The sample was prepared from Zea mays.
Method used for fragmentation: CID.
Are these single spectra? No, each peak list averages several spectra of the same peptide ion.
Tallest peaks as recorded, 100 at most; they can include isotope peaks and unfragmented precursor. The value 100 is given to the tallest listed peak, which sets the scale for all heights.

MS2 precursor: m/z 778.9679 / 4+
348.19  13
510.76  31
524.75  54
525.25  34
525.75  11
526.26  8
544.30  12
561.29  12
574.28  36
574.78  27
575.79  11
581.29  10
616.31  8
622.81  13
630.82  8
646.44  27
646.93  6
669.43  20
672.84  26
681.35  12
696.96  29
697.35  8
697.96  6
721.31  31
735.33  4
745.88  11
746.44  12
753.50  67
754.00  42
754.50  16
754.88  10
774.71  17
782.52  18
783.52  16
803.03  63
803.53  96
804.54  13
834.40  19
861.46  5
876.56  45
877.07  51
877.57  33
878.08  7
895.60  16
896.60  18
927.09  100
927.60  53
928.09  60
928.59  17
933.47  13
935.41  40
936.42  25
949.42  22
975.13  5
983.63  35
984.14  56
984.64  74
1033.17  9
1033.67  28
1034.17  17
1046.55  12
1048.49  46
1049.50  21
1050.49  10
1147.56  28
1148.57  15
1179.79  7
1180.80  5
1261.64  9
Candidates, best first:
- VDPHTGAGAELVLTFVITLAVLLIIVKGPR (good)
Modified residues: none; Intensity explained: 81%; Backbone bonds with an ion: 13 of 29; Species: Zea mays
Annotation:
ion	m/z
y17++	927.09
y15++ M+1	803.53
y18++ M+2	984.64
y14++	753.50
y15++	803.03
y17++ M+2	928.09
y18++ M+1	984.14
b11++	524.75
y17++ M+1	927.60
y16++ M+1	877.07
b11	1048.49
y16++	876.56
y14++ M+1	754.00
b10	935.41
b12++	574.28
y18++	983.63
b11++ M+1	525.25
y16++ M+2	877.57
y13++	696.96
b12	1147.56
y12++	646.44
b12++ M+1	574.78
b10 M+1	936.42
b11 M+1	1049.50
y6	669.43
y7	782.52
y8 M+1	896.60
y17++ M+3	928.59
parent-NH3++++	774.71
y7 M+1	783.52
y14++ M+2	754.50
y8	895.60
b12 M+1	1148.57
internal-TFV	348.19
b14++	681.35
b11++ M+2	525.75
b15-H2O++	745.88
b15++	754.88
b11 M+2	1050.49
y19++	1033.17
b13++	630.82
b11++ M+3	526.26
y16++ M+3	878.08
y12++ M+1	646.93
y18-NH3++	975.13
b8	735.33